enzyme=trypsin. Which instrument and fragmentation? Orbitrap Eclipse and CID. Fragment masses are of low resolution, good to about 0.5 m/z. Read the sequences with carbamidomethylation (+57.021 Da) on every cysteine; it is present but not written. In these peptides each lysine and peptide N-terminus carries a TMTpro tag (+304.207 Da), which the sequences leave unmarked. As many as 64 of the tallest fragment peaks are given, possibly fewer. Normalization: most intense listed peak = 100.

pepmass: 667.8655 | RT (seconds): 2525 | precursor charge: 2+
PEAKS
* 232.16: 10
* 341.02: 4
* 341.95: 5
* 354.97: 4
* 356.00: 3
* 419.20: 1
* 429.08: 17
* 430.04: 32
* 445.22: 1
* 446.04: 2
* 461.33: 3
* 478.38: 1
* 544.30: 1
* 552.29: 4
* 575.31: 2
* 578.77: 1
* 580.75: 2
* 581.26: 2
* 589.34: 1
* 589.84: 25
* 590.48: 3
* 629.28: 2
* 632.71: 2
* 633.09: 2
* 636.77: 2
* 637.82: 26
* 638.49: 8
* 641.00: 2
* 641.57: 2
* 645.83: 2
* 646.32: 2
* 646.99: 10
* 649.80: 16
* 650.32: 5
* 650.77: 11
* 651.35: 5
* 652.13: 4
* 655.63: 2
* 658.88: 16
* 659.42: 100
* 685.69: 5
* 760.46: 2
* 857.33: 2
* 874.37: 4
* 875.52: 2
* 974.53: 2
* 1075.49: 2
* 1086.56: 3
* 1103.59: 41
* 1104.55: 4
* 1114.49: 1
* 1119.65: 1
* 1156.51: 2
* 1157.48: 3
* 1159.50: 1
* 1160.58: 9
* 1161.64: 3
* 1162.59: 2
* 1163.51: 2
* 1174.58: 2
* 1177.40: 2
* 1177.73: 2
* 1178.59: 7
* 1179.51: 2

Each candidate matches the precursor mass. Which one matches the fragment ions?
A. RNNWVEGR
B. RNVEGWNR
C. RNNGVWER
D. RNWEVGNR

A, i.e. RNNWVEGR. Totals of matched b and y ions: 11 for A, 6 for B, 8 for C and 8 for D.

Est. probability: 0.99
Assignments:
232.16  y2
461.33  b1
575.31  b2
646.32  y5
658.88  prec-H2O^2
760.46  y6
874.37  y7
974.53  b5
1075.49  a6
1086.56  b6-NH3
1103.59  b6
1104.55  b6 13C
1160.58  b7
1161.64  b7 13C